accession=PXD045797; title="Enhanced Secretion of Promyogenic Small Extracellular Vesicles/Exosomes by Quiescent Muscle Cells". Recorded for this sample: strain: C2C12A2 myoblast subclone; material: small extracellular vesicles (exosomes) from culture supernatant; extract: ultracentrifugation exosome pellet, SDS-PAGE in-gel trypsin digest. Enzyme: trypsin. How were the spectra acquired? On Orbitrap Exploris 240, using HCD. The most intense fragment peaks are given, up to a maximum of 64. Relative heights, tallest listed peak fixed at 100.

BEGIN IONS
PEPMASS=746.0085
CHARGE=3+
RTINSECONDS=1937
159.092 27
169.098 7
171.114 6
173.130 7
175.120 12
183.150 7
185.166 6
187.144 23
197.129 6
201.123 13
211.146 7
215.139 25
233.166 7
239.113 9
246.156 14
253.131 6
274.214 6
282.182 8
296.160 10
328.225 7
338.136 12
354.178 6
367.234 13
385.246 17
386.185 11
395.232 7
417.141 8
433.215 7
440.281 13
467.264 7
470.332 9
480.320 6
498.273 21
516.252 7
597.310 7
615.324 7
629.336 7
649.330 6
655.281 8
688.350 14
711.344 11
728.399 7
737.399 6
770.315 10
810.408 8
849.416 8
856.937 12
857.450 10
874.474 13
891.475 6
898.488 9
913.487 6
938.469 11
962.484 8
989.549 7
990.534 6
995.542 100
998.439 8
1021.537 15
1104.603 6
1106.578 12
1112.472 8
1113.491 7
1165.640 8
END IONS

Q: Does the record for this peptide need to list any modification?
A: No, none.

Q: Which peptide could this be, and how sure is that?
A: THFPLDVQWNDLDYMDAR (0.99)

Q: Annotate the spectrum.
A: 159.092: imm. W, 246.156: y2, 175.120: y1, 711.344: b6, 386.185: b3, 938.469: b8, 770.315: y6, 239.113: b2, 810.408: b7, 655.281: y5, 1112.472: y9, 998.439: y8